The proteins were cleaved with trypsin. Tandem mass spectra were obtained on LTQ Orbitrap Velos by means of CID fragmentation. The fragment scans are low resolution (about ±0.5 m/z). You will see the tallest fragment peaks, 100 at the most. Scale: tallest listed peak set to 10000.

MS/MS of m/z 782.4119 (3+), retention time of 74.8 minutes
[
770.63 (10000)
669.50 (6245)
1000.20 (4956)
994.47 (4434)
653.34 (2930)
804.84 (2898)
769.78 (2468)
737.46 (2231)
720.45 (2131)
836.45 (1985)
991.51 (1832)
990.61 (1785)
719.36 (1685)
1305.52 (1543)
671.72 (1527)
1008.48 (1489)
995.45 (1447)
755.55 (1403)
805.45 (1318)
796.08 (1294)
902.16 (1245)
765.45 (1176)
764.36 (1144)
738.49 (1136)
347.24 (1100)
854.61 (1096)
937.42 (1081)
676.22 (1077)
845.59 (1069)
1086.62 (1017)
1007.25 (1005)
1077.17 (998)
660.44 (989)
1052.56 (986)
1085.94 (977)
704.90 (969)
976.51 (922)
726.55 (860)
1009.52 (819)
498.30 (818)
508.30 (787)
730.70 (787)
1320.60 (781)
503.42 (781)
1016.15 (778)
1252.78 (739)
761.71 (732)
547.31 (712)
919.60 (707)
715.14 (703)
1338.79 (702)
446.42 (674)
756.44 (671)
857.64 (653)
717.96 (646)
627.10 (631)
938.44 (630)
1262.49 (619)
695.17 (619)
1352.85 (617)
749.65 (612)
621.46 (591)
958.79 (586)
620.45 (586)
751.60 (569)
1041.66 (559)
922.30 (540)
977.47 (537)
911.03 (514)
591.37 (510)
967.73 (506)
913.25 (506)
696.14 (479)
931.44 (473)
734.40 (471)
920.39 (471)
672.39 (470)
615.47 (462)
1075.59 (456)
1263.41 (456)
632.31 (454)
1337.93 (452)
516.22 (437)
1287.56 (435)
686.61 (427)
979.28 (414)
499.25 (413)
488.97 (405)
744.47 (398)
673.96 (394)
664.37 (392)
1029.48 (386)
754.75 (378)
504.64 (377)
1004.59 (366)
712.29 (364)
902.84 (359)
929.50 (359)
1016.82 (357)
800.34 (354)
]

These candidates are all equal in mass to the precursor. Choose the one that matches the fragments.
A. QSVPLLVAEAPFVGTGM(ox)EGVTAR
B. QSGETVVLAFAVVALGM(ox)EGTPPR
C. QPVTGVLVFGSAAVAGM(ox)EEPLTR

Select A (QSVPLLVAEAPFVGTGM(ox)EGVTAR). How many b and y ions match? 21 for A, 4 for B and 6 for C.

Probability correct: 99%
Peak annotations: 347.24 y3, 446.42 y4, 503.42 y5, 632.31 y6, 836.45 y8, 937.42 y9, 994.47 y10, 547.31 y11^2, 669.50 y13^2, 769.78 y15^2, 804.84 y16^2, 854.61 y17^2, 911.03 y18^2, 1016.15 y20^2, 737.46 b7, 1008.48 b10, 1252.78 b12, 755.55 b15^2, 1000.20 b20^2, 1085.94 b22^2, 976.51 y10-18, 660.44 y13-18^2, 796.08 y16-18^2, 845.59 y17-18^2, 902.16 y18-18^2, 1007.25 y20-18^2, 508.30 b5-17, 719.36 b7-18, 720.45 b7-17, 990.61 b10-18, 1077.17 b22-18^2, 704.90 y14^2 or b14^2, 738.49 b7 M+1, 938.44 y9 M+1, 995.45 y10 M+1, 1009.52 b10 M+1